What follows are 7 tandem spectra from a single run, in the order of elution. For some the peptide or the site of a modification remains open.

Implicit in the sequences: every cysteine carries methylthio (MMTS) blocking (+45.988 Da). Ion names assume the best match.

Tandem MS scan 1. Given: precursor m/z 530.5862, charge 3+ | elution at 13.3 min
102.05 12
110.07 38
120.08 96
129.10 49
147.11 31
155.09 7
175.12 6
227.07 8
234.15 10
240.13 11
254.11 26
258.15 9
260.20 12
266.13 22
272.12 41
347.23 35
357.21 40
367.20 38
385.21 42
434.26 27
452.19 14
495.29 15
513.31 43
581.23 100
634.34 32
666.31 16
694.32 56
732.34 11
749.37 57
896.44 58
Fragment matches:
147.11  y1 +K
634.34  y5
749.37  y6 +D
896.44  y7 +F
266.13  b2 +HQ
452.19  b4 +EG
581.23  b5 +E
694.32  b6 +I
258.15  y2-H2O
732.34  y6-NH3
102.05  Imm-E
110.07  Imm-H
120.08  Imm-F
Sequence: HQEGEIFDTEKEK
Certainty: very strong, 98%
Modifications: none | Precursor neutral mass: 1588.737 Da

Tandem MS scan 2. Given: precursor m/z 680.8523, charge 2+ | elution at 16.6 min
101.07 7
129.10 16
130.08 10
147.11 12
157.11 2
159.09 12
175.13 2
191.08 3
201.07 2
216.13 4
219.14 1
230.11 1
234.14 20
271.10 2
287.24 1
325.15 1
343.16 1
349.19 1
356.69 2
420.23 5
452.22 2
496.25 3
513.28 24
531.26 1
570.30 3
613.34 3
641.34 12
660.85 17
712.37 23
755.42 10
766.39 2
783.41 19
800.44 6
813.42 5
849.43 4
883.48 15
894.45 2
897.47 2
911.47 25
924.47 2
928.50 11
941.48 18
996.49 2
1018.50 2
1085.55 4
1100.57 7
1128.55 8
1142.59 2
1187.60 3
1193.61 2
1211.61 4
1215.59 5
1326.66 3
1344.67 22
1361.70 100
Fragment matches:
147.11  y1 +K
234.14  y2 +S
420.23  y3 +W
513.28  b4
570.30  b5 +G
641.34  b6 +A
712.37  b7 +A
356.69  b7 2+
813.42  b8 +T
941.48  b9 +Q
216.13  y2-H2O
531.26  y4-NH3
496.25  b4-NH3
613.34  a6
159.09  Imm-W
Sequence: RLQDGAATQWSK
Certainty: strong, 90%
Modifications: none | Precursor neutral mass: 1359.690 Da

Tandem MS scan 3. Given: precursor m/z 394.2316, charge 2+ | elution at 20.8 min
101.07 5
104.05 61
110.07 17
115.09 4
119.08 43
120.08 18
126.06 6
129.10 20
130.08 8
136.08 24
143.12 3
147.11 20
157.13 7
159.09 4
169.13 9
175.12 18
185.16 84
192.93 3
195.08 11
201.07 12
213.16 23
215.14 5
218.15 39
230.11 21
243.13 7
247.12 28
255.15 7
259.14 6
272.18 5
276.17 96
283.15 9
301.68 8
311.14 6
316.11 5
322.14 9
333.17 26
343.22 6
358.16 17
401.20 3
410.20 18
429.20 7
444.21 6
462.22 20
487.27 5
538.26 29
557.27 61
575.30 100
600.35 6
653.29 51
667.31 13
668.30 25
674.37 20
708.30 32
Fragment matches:
147.11  y1 +K
218.15  y2 +A
333.17  y3 +D
462.22  y4 +E
575.30  y5 +L
674.37  y6 +V
213.16  b2 +LV
129.10  y1-H2O
444.21  y4-H2O
185.16  a2
316.11  EDA internal
358.16  LED internal
429.20  LEDA internal
Sequence: LVLEDAK
Certainty: strong, 95%
Modifications: none | Precursor neutral mass: 786.449 Da

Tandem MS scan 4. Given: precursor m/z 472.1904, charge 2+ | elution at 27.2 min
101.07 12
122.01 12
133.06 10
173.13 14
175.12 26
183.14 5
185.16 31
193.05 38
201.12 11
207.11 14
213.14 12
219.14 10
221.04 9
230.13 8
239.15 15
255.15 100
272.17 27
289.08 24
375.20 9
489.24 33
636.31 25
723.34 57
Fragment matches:
175.12  y1 +R
489.24  y4 +QEG
636.31  y5 +F
723.34  y6 +S
221.04  b2 +AC
193.05  a2
Sequence: ACSFQEGR
Certainty: strong, 85%
Modifications: only the fixed ones | Precursor neutral mass: 942.366 Da

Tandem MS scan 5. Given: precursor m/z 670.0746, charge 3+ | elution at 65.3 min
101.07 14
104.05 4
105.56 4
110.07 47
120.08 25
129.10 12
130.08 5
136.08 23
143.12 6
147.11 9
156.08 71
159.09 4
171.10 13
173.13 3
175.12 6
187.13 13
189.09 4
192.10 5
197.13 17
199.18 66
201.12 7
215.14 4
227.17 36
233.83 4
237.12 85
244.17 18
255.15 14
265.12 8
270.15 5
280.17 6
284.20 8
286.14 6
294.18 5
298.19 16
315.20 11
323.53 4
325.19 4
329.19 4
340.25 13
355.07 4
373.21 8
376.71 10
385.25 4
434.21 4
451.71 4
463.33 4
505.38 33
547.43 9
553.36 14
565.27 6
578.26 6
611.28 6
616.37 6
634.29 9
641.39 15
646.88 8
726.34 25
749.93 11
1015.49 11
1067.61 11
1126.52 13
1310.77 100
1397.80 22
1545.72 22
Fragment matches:
147.11  y1 +K
244.17  y2 +P
315.20  y3 +A
1310.77  y12
1397.80  y13 +S
749.93  y14 2+ +T
227.17  b2 +II
340.25  b3 +L
129.10  y1-H2O
646.88  y12-H2O 2+
199.18  a2
284.20  LAV internal
286.14  TSP internal
385.25  LAVT internal
Sequence: IILAVTSPNTIDTLIKAPK
Certainty: moderate, 75%
Precursor neutral mass: 2007.202 Da

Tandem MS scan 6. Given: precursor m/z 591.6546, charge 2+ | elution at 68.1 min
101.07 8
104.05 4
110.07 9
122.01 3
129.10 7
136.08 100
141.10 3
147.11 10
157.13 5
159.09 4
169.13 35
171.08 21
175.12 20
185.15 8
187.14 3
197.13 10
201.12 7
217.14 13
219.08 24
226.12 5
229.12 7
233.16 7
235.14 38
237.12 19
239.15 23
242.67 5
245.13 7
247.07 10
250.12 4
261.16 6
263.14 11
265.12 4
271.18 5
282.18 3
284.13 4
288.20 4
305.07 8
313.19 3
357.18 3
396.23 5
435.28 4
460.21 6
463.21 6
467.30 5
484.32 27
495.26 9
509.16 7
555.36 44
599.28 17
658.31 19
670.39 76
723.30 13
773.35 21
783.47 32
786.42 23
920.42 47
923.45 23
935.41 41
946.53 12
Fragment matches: nothing assigned
Sequence: no confident match
Precursor neutral mass: 1181.295 Da

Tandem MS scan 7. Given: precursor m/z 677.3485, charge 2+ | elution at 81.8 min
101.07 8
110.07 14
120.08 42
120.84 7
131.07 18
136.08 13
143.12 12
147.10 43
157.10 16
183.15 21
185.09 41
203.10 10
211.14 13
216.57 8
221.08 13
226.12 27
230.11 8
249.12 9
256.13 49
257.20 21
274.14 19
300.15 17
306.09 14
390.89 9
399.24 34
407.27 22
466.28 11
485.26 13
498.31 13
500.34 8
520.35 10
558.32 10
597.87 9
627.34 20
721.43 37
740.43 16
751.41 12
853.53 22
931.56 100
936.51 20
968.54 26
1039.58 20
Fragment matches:
721.43  y7
931.56  y9 +PL
466.28  y9 2+
203.10  b2 +TT
274.14  b3 +A
185.09  b2-H2O
256.13  b3-H2O
120.08  Imm-F
Sequence: TTACPLGFLTGVK
Certainty: moderate, 65%
Precursor neutral mass: 1352.682 Da

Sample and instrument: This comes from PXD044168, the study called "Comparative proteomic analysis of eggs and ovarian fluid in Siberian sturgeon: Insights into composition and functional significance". The sample analysed here came from Acipenser baerii. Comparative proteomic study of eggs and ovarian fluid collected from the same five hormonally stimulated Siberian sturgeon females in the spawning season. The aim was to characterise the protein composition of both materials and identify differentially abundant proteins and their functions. Protein cleavage by trypsin. Instrument | Orbitrap Exploris 480.